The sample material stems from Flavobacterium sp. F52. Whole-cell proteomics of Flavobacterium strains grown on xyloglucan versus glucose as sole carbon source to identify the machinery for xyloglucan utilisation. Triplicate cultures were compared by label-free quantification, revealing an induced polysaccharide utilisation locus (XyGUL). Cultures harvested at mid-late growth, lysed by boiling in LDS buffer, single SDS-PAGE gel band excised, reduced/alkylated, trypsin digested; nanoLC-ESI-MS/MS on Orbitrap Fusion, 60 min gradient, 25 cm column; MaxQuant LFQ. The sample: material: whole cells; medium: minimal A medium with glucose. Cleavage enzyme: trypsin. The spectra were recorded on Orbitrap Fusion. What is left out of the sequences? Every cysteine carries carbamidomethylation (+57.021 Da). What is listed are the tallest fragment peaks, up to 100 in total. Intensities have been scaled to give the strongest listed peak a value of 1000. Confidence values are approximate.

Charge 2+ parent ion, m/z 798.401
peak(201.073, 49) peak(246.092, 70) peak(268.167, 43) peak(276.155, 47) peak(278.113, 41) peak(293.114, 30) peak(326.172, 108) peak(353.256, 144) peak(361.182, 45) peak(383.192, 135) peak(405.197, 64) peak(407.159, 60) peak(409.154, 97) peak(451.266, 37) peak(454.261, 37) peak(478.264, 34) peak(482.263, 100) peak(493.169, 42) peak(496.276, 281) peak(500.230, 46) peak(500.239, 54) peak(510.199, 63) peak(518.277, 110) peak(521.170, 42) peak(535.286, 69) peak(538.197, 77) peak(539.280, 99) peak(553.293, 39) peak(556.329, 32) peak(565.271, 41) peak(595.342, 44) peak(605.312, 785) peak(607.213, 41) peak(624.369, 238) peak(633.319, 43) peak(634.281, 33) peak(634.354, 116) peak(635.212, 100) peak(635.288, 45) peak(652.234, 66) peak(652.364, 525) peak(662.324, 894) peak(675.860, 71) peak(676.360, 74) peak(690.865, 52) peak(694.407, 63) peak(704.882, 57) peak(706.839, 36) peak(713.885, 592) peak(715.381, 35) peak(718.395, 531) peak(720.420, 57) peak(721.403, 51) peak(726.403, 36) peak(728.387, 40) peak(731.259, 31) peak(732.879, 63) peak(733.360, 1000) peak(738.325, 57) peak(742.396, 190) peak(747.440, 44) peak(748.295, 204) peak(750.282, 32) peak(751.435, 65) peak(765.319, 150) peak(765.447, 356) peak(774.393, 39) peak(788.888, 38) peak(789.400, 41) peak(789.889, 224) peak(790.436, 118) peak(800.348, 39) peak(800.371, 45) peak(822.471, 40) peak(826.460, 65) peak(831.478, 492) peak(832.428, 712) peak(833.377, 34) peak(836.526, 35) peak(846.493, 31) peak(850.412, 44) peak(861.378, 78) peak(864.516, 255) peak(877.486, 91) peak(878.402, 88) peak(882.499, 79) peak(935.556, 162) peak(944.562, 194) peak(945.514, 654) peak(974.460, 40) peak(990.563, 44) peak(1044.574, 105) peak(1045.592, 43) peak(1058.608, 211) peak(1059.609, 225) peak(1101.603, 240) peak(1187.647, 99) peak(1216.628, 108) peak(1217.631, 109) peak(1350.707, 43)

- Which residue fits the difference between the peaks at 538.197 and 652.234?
  Gap of 114.037 observed, consistent with residue mass 114.043 for asparagine (N).

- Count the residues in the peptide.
  A total of 13 residues.

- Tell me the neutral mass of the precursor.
  Neutral mass = 2 × (m/z − 1.00728) = 1594.787 Da.

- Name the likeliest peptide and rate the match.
  MNYENILISIEEK
Probability correct: 99%

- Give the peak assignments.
  b2 (246.092); y2 (276.155); y3 (405.197); b3 (409.154); a4 (510.199); y4 (518.277); b4-NH3 (521.170); b4 (538.197); y5 (605.312); b5-NH3 (635.212); b5 (652.234); y11++ (675.860); y11++ M+1 (676.360); y6 (718.395); y12++ (732.879); b6-NH3 (748.295); b6 (765.319); precursor-H2O++ (789.400); precursor-NH3++ (789.889); y7 (831.478); a7 (850.412); b7-NH3 (861.378); b7 (878.402); y8 (944.562); b8-NH3 (974.460); y9 (1058.608); y9 M+1 (1059.609); y10 (1187.647); y11 (1350.707)

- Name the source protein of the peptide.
  Enoyl-CoA hydratase/isomerase (NU08_2907, A0A444VWR9, Flavobacterium anhuiense), residues 1 to 13.

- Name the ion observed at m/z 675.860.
  The peak at m/z 675.860 is assigned to y11++, which represents the last 11 residues (YENILISIEEK), charge 2+.

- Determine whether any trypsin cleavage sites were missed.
  Missed cleavages: none.

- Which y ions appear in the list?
  y2, y3, y4, y5, y6, y7, y8, y9, y10, y11 and y12.